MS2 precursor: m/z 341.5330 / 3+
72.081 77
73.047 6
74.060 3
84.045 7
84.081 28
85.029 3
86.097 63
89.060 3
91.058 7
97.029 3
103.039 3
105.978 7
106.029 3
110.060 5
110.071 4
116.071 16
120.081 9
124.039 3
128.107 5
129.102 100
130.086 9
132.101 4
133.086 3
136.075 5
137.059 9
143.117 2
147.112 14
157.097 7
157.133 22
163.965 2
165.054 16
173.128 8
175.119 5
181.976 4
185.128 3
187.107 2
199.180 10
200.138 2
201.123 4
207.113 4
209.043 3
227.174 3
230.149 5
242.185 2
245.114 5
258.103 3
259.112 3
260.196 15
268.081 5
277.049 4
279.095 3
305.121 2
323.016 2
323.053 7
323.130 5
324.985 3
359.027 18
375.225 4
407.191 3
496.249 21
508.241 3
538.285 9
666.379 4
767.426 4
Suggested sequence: GVVTKYDLK
P(correct): 98%
Calculated monoisotopic mass: 1021.5808 Da
Mass error: -3.5 ppm
Explained intensity: 59%
Bonds covered: 7 of 8
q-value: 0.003
Specificity: one end was not made by the enzyme
Stretches of unproven order: G1-V2
Ions assigned: immonium V = 72.081 | y1++ = 74.060 | immonium K-NH3 = 84.081 | immonium L/I = 86.097 | a2 = 129.102 | y1-NH3 = 130.086 | immonium Y = 136.075 | y1 = 147.112 | b2 = 157.097 | int(VT-CO) = 173.128 | int(VT) = 201.123 | int(TK) = 230.149 | y2-H2O = 242.185 | y2 = 260.196 | int(YD) = 279.095 | y3 = 375.225 | int(KYD) = 407.191 | int(TKYD) = 508.241 | y4 = 538.285 | y5 = 666.379 | y6 = 767.426

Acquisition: Organism: Aspergillus niger. Sample conditions: extract: tryptic peptides. Digestion: trypsin. Acquisition was done on Q Exactive.